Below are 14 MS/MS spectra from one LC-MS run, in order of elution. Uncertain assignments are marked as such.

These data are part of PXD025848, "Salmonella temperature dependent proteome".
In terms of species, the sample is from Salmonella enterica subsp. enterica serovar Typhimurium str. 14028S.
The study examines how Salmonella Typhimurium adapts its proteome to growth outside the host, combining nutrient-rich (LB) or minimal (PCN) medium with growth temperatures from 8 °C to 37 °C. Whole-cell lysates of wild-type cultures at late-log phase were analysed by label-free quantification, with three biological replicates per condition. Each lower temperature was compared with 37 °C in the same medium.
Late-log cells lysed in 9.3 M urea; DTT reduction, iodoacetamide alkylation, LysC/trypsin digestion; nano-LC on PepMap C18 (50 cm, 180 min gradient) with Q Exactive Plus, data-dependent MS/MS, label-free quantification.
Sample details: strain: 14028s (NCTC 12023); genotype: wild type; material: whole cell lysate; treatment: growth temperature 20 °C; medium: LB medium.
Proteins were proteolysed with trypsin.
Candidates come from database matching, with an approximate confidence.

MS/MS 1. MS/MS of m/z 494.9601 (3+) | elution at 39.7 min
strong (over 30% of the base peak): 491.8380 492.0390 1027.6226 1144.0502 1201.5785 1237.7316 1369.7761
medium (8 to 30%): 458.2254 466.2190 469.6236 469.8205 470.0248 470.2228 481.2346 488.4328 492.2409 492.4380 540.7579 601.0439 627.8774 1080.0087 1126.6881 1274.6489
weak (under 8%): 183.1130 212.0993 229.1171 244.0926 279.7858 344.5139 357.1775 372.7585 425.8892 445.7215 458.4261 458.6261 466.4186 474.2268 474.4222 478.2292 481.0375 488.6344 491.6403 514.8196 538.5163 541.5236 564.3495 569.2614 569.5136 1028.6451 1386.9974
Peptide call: LDQVPADKKTVLR - 0.90
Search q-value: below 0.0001
Observed mass: 1481.858 Da
Stretches of unproven order: P5-D7, K8-R13
Ions assigned: b2 at 229.1171, b3 at 357.1775, y6^2 at 372.7585, y11^2 at 627.8774, y9 at 1027.6226, y10 at 1126.6881, y11-17 at 1237.7316, y12 at 1369.7761

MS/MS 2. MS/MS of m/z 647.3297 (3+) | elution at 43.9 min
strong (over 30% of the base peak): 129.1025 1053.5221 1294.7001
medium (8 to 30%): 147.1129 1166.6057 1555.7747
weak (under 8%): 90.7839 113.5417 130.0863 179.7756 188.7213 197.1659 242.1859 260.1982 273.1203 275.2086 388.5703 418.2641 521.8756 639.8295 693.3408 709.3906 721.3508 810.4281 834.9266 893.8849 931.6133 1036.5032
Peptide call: ASNLLYTRNDVSESDKK - 0.90
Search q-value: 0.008
Observed mass: 1938.967 Da
Stretches of unproven order: A1-N3, Y6-V11, S12-D15
Ions assigned: y1-18 at 129.1025, y1-17 at 130.0863, y1 at 147.1129, b3 at 273.1203, y2 at 275.2086, y6 at 693.3408, y12^2 at 721.3508
Further peaks fit a co-eluting peptide: KLNETYQSALK, charge 2, m/z 647.85; its peaks: b2 at 242.1859, y2 at 260.1982, y4 at 418.2641, y6 at 709.3906, y9 at 1053.5221, y10 at 1166.6057

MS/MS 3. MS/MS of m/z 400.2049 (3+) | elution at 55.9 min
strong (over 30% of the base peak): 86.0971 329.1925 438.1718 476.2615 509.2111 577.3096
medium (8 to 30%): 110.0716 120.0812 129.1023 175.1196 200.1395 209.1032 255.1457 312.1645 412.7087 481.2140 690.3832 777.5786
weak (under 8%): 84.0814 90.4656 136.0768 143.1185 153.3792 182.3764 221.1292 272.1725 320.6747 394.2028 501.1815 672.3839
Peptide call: HADNALTFGPR - 0.99
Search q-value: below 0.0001
Observed mass: 1197.593 Da
Stretches of unproven order: H1-A2, D3-N4
Ions assigned: imm. L/I at 86.0971, imm. H at 110.0716, imm. F at 120.0812, y1 at 175.1196, b2 at 209.1032, y2-17 at 255.1457, y2 at 272.1725, y3-17 at 312.1645, y3 at 329.1925, parent-18^3 at 394.2028, b4 at 438.1718, y4 at 476.2615, a5 at 481.2140, b5 at 509.2111, y5 at 577.3096, y6-18 at 672.3839

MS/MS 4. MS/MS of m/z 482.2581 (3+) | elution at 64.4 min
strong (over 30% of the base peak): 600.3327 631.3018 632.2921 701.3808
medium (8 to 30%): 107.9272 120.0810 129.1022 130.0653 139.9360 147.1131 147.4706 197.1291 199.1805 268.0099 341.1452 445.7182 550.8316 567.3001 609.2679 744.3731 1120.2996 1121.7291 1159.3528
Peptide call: M[+15.9949]RVNNLTPQDLK - 0.90
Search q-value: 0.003
Observed mass: 1443.752 Da
Stretches of unproven order: M1-N5, P8-L11
Ions assigned: y1-18 at 129.1022, y1 at 147.1131, PQD internal at 341.1452, b5-64 at 567.3001, y5 at 600.3327, b5 at 631.3018, y6 at 701.3808, b6 at 744.3731

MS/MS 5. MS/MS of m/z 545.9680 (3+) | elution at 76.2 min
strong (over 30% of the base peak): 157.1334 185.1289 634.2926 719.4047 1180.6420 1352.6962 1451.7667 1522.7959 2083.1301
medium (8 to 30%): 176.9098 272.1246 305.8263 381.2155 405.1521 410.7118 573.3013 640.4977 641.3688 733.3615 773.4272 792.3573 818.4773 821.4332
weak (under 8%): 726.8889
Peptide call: LAVGDPQHVPAGIYAK - 0.90
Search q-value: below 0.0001
Observed mass: 1634.882 Da
Stretches of unproven order: G4-D5, P6-H8, P10-I13, Y14-K16
Ions assigned: a2 at 157.1334, b2 at 185.1289, VGD internal at 272.1246, y3 at 381.2155, PAGIYA internal at 573.3013, y7 at 719.4047, y8 at 818.4773, y11 at 1180.6420, y13 at 1352.6962, y14 at 1451.7667, y15 at 1522.7959

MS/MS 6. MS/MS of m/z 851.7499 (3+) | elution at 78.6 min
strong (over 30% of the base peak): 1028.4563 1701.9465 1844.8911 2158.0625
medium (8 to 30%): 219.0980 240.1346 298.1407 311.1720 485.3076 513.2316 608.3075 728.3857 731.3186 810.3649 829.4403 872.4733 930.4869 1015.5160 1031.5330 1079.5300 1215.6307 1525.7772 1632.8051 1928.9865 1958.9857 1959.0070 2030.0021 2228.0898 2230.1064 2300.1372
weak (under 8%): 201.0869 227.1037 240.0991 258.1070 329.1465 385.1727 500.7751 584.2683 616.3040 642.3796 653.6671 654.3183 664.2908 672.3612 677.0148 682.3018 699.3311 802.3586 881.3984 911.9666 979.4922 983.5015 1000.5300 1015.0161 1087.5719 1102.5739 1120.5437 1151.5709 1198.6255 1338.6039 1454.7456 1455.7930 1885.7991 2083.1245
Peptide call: LSIKEATEQSQPAAAPEAPASEQAE - 0.90
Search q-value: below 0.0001
Observed mass: 2552.228 Da
Stretches of unproven order: L1-A6, T7-E8, P12-A14, P16-E17, P19-Q23, A24-E25
Ions assigned: y2-18 at 201.0869, y2 at 219.0980, PAA internal at 240.1346, APE internal at 298.1407, PAAA internal at 311.1720, y3-18 at 329.1465, PASE internal at 385.1727, b9^2 at 500.7751, PASEQ internal at 513.2316, PASEQA internal at 584.2683, b11^2 at 608.3075, b6 at 642.3796, y7 at 731.3186, y8 at 802.3586, b8 at 872.4733, b18^2 at 911.9666, b9-17 at 983.5015, b9 at 1000.5300, y10 at 1028.4563, b10 at 1087.5719, b11 at 1215.6307, y14 at 1338.6039, b14 at 1454.7456, b15 at 1525.7772

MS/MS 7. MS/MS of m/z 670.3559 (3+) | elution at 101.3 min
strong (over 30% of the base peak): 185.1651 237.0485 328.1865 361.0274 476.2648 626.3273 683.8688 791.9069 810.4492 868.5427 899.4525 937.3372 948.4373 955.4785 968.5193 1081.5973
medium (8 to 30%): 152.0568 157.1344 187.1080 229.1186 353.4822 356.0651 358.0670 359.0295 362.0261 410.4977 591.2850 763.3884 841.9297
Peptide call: VLDVGC[+57.0215]GAGVLSAALASHSPK - 0.90
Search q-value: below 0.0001
Observed mass: 2008.046 Da
Stretches of unproven order: L2-D3, C6-V10, S12-A13, A14-L15, A16-K21
Ions assigned: a2 at 185.1651, LD internal at 229.1186, b3 at 328.1865, y6 at 626.3273, y16^2 at 763.3884, y17^2 at 791.9069, y8 at 810.4492, y20^2 at 955.4785, y10 at 968.5193, y11 at 1081.5973

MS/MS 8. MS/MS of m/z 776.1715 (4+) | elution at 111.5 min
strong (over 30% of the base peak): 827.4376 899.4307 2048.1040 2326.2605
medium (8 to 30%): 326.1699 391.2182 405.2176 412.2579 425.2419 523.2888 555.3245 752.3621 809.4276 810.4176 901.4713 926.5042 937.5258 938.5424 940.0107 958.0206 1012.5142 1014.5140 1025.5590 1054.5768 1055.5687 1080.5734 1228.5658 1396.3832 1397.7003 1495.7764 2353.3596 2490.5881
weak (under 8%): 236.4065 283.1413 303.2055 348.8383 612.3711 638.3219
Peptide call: GRILDNGTVQPLDVKVGDIVIFNDGYGVK - 0.90
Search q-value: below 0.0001
Organism: Salmonella typhimurium
Observed mass: 3100.657 Da
Stretches of unproven order: G1-D5, N6-T8, P11-K15, V16-V20, G25-Y26, G27-K29
Ions assigned: y3 at 303.2055, PLD internal at 326.1699, b8-18^2 at 405.2176, PLDV internal at 425.2419, y5 at 523.2888, b5 at 555.3245, y6 at 638.3219, y7 at 752.3621, b8-18 at 809.4276, b8-17 at 810.4176, b8 at 827.4376, y8 at 899.4307, b9 at 926.5042, y9 at 1012.5142, b10 at 1054.5768, y14 at 1495.7764, y19 at 2048.1040

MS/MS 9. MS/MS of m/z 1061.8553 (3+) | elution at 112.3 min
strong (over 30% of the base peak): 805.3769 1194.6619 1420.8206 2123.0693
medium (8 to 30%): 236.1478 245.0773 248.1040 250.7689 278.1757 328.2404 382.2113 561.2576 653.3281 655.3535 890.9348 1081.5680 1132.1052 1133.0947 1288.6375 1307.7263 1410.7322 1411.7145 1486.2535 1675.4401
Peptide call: LQQAEQRVQILLSDNEEASPEPFIADNE - 0.60
Observed mass: 3182.544 Da
Ions assigned: y2-17 at 245.0773, y5 at 561.2576, y7 at 805.3769, b9 at 1081.5680, b10 at 1194.6619, b11 at 1307.7263, b12 at 1420.8206

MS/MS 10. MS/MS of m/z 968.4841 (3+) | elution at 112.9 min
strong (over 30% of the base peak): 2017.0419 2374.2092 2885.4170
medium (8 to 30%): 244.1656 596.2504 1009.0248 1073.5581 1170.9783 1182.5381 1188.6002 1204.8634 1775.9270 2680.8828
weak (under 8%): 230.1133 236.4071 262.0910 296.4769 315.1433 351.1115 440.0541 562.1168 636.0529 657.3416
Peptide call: QSWQTQQPSLYSRLDLAWDGIGEPK - 0.60
Observed mass: 2902.430 Da
Ions assigned: QT internal at 230.1133, y2 at 244.1656, WQ internal at 315.1433, y12^2 at 657.3416, y18^2 at 1009.0248, y18 at 2017.0419, y21 at 2374.2092

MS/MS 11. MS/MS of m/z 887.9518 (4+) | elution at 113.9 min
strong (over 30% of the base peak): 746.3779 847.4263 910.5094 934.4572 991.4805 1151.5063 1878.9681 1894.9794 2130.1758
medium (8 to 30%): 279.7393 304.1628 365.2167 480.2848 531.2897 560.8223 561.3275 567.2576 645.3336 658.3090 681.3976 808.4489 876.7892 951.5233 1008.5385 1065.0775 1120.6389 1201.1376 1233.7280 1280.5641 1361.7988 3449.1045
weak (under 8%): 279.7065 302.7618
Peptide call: LIPITSQNRIPLLQNGTFDFEC[+57.0215]GSTTNNLER - 0.45; LLPITSQNRIPLLQNGTFDFEC[+57.0215]GSTTNNLER - 0.45
I/L variants: identical fragment masses.
Observed mass: 3547.778 Da
Ions assigned (best match): y2 at 304.1628, y4 at 531.2897, y10-18^2 at 567.2576, y5 at 645.3336, y6 at 746.3779, y7 at 847.4263, y8 at 934.4572, y9 at 991.4805, y10 at 1151.5063, b11 at 1233.7280, y11 at 1280.5641

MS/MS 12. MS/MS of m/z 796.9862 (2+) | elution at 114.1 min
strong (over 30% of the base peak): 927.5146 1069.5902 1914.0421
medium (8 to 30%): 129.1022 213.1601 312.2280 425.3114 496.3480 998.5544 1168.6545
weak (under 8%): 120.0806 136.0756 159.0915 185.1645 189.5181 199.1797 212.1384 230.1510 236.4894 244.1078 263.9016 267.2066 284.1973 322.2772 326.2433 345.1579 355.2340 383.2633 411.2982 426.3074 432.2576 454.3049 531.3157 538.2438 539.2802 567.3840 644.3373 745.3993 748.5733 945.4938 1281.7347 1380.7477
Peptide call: VLVLVAAPEGIAALEK - 0.90
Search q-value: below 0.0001
Observed mass: 1591.958 Da
Stretches of unproven order: V1-L2, P8-I11, A12-K16
Ions assigned: y1-18 at 129.1022, a2 at 185.1645, b2 at 213.1601, LVA internal at 284.1973, b3 at 312.2280, LVL internal at 326.2433, LVAA internal at 355.2340, VLVA internal at 383.2633, b4 at 425.3114, y5 at 531.3157, PEGIAA internal at 539.2802, y9 at 927.5146, y10 at 998.5544, y11 at 1069.5902, y12 at 1168.6545, y13 at 1281.7347

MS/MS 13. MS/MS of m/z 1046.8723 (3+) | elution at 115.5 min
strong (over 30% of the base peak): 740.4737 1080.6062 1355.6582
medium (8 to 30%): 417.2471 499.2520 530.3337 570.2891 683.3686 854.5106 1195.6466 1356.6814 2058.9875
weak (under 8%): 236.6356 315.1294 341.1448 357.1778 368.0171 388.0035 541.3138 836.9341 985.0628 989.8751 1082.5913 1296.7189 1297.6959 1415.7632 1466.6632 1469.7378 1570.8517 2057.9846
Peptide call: AGDIAAAIGLKDVTTGDTLC[+57.0215]DPENPIILER - 0.90
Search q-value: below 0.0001
Observed mass: 3137.595 Da
Stretches of unproven order: A1-I4, G9-T14, T15-L19, C20-D21, P22-E23, P25-I26, L28-R30
Ions assigned: PEN internal at 341.1448, b4 at 357.1778, y3 at 417.2471, b6 at 499.2520, y4 at 530.3337, b7 at 570.2891, b8 at 683.3686, y6 at 740.4737, y7 at 854.5106, y9 at 1080.6062, b14 at 1296.7189, y11 at 1355.6582, b21 at 2058.9875

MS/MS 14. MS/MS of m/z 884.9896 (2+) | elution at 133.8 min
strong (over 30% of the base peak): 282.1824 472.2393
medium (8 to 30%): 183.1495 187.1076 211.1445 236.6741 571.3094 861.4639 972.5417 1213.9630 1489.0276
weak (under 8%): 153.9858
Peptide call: SVVSASQVDVLLVPLAGD - 0.60
Observed mass: 1767.965 Da
Ions assigned: PL-28 internal at 183.1495, b2 at 187.1076, PL internal at 211.1445, PLA internal at 282.1824, y5 at 472.2393, y6 at 571.3094